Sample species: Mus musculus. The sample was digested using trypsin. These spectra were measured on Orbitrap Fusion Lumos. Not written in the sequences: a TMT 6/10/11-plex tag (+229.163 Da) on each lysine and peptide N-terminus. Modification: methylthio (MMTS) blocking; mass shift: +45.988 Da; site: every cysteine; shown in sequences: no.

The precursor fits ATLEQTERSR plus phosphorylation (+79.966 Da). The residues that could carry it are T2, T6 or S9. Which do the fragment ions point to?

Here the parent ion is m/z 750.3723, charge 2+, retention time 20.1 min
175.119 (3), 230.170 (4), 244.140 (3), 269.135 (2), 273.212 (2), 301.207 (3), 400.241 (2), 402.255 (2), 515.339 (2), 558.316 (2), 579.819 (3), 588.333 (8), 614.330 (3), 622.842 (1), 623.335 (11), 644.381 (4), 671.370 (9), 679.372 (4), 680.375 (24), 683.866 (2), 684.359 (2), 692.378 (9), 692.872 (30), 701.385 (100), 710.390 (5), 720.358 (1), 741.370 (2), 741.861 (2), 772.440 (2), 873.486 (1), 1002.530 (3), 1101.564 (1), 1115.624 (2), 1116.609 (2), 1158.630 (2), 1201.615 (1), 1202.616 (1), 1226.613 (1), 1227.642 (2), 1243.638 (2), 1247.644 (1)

Putting the modification on S9 matches b8++ at 579.819, b7 at 1002.530 and b8 at 1158.630; putting it on T6 does not. Compatible with b8++ at 579.819, b4 at 644.381 and b7 at 1002.530: S9. Not compatible: T2. The modification sits at S9, so the peptide is ATLEQTERS[Phospho]R.

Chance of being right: 99%
Marked peaks: 175.119 is y1; 230.170 is cleaved tag; 244.140 is y2-H3PO4; 273.212 is a1; 301.207 is b1; 400.241 is y3-H3PO4; 402.255 is b2; 515.339 is b3; 579.819 is b8++; 614.330 is b9-H3PO4++; 644.381 is b4; 701.385 is prec-H3PO4++; 741.370 is prec-H2O++; 741.861 is prec-NH3++; 772.440 is b5; 873.486 is b6; 1002.530 is b7; 1101.564 is y9-H3PO4; 1158.630 is b8; 1227.642 is b9-H3PO4